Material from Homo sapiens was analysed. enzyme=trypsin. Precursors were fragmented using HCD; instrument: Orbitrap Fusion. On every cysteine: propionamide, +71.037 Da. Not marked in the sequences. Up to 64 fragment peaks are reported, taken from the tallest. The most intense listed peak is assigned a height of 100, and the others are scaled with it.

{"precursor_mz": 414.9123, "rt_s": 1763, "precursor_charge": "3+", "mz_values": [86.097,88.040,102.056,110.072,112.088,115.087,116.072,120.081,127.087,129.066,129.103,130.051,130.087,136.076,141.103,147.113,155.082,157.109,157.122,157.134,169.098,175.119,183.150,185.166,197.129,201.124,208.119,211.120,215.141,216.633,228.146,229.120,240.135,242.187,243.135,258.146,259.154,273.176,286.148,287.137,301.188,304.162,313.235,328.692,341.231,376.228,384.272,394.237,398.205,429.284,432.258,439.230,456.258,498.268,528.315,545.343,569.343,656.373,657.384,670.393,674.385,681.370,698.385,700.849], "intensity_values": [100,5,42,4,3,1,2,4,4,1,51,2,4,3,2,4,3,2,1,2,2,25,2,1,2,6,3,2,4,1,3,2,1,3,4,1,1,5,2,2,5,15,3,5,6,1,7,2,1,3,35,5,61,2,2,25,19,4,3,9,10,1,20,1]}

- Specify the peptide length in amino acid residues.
  10 residues.

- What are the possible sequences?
  1. RAIDLEIKER - 0.99

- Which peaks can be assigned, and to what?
  - 175.119: y1+
- 304.162: y2+
- 432.258: y3+
- 216.633: y3++
- 545.343: y4+
- 273.176: y4++
- 674.385: y5+
- 394.237: y6++
- 228.146: b2+
- 341.231: b3+
- 456.258: b4+
- 569.343: b5+
- 698.385: b6+
- 157.109: y1-H2O+
- 286.148: y2-H2O+
- 287.137: y2-NH3+
- 208.119: y3-NH3++
- 528.315: y4-NH3+
- 656.373: y5-H2O+
- 328.692: y5-H2O++
- 211.120: b2-NH3+
- 439.230: b4-NH3+
- 313.235: a3+
- 670.393: a6+
- 201.124: int. ID-CO
- 215.141: int. LE-CO
- 229.120: int. ID
- 240.135: int. KE-H2O
- 242.187: int. IK
- 243.135: int. LE
- 258.146: int. KE
- 86.097: immonium L/I
- 88.040: immonium D
- 102.056: immonium E
- 112.088: immonium R-NH3

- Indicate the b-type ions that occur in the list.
  b2, b3, b4, b5 and b6.

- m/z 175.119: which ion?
  m/z 175.119 is assigned as y1+, that is, the last residue (R), charge 1+.

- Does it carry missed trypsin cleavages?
  2 skipped, after R1 and K8.

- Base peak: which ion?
  It is immonium L/I at m/z 86.097: the immonium ion of leucine or isoleucine.